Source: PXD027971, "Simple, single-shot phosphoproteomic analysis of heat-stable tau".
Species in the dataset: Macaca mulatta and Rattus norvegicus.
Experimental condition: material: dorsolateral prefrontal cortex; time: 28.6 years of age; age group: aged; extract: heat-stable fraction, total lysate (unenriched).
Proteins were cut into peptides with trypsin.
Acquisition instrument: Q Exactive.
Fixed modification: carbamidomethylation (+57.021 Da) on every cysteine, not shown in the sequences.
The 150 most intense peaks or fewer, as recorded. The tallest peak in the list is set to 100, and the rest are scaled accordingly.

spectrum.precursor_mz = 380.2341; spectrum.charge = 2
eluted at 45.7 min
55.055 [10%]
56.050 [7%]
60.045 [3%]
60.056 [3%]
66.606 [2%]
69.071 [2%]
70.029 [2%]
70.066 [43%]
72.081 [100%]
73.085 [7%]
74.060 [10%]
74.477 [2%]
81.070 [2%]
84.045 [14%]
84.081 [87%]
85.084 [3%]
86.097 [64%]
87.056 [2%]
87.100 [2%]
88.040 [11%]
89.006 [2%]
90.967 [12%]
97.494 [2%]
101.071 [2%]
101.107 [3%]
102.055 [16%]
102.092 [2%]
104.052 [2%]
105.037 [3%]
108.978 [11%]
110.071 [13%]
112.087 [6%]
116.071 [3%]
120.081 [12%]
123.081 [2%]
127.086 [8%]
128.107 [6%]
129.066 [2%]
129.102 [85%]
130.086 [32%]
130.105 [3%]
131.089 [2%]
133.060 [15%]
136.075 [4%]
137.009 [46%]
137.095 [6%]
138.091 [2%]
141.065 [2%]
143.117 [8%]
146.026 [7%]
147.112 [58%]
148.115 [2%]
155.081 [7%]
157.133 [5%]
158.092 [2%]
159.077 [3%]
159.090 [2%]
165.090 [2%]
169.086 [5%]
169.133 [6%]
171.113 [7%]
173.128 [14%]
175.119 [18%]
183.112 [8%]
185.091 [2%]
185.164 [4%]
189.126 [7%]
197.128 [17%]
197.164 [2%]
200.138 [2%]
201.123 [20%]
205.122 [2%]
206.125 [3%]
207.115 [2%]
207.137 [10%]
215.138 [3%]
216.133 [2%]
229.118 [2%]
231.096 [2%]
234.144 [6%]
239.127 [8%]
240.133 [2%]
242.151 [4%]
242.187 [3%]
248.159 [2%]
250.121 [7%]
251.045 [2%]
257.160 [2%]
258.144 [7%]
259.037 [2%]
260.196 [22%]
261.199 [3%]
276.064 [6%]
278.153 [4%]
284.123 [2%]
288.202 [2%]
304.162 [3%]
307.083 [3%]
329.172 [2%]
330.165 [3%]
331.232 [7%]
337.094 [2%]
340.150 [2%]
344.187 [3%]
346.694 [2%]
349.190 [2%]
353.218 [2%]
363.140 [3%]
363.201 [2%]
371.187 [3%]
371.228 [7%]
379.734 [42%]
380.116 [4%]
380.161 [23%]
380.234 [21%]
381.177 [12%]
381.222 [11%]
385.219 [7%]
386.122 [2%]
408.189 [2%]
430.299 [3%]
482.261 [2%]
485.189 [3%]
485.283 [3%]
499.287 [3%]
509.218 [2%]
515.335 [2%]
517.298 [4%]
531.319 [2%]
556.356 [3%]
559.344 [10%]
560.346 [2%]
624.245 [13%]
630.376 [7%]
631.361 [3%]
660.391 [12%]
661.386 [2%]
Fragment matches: 147.112 -> y1, 260.196 -> y2, 331.232 -> y3, 430.299 -> y4, 559.344 -> y5, 660.391 -> y6, 201.123 -> b2, 330.165 -> b3, 129.102 -> y1-H2O, 130.086 -> y1-NH3, 242.187 -> y2-H2O, 183.112 -> b2-H2O, 482.261 -> b5-H2O, 173.128 -> a2, 371.228 -> parent-H2O++, 380.234 -> parent++, 72.081 -> V immonium, 74.060 -> T immonium, 84.045 -> E-H2O immonium, 84.081 -> K-NH3 immonium, 86.097 -> L/I immonium, 101.107 -> K immonium, 102.055 -> E immonium, 73.085 -> V immonium isotope, 85.084 -> K-NH3 immonium isotope, 87.100 -> L/I immonium isotope, 130.105 -> y1-H2O isotope, 131.089 -> y1-NH3 isotope, 148.115 -> y1 isotope, 261.199 -> y2 isotope, 560.346 -> y5 isotope
Proposed sequence: VTEVALK - 99%
Share of listed intensity explained: 50% | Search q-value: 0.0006 | Precursor neutral mass: 758.454 Da